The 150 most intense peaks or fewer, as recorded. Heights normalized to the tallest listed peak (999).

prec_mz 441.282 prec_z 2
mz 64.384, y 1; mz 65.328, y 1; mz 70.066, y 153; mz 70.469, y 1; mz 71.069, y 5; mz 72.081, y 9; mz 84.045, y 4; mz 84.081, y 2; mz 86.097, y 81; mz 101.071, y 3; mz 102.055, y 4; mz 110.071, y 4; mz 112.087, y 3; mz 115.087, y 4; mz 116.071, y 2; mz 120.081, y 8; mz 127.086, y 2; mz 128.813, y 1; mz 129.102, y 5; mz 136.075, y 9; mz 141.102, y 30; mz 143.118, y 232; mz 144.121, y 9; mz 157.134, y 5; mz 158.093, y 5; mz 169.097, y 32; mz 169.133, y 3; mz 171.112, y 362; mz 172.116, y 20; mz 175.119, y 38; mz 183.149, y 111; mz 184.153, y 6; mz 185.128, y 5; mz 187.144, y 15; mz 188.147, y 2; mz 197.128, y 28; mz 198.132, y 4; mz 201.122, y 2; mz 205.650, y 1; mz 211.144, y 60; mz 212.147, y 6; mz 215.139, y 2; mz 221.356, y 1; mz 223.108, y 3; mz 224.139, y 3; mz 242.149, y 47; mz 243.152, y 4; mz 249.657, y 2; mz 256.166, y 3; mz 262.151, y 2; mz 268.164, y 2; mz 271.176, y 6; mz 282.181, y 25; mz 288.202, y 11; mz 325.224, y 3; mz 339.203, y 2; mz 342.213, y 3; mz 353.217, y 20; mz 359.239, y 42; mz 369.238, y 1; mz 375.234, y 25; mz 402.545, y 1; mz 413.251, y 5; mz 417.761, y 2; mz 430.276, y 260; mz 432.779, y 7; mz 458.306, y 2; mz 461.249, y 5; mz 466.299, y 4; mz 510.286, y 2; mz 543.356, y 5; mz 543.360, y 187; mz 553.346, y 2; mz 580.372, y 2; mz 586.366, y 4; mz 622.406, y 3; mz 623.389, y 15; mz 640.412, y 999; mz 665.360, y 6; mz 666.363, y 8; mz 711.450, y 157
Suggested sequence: GLAPLAAIR [99%]
Mods: none
Chemical formula: C40H72N12O10
Theoretical neutral mass: 880.5494 Da
Intensity explained: 93%
Cleavages seen: 7 of 8
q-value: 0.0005
Neutral mass: 880.549 Da
Assigned peaks:
y(6): 640.412
b(2): 171.112
y(4): 430.276
a(2): 143.118
y(5): 543.360
y(7): 711.450
imm. P: 70.066
PL-CO internal: 183.149
imm. L/I: 86.097
PL internal: 211.144
b(3): 242.149
y(3): 359.239
y(1): 175.119
AP internal: 169.097
AP-CO internal: 141.102
LAP internal: 282.181
b(2) M+1: 172.116
APLA internal: 353.217
y(6)-NH3: 623.389
y(2): 288.202
a(2) M+1: 144.121
PL-CO internal M+1: 184.153
y(2)-NH3: 271.176
PL internal M+1: 212.147
LA internal: 185.128
LA-CO internal: 157.134
y(1)-NH3: 158.093
y(4)-NH3: 413.251
imm. P M+1: 71.069
b(3) M+1: 243.152
PLAAI internal: 466.299
LAA internal: 256.166
y(3)-NH3: 342.213
b(3)-H2O: 224.139
imm. R-NH3: 112.087
b(4): 339.203

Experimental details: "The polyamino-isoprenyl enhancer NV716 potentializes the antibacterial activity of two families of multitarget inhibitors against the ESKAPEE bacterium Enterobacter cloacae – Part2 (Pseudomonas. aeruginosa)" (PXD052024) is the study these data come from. The sample originates from Pseudomonas aeruginosa BWHPSA046. Proteins were cut into peptides with trypsin. Source instrument: Q Exactive Plus. Where isotope peaks gave a fragment's charge, it was converted to its singly charged m/z.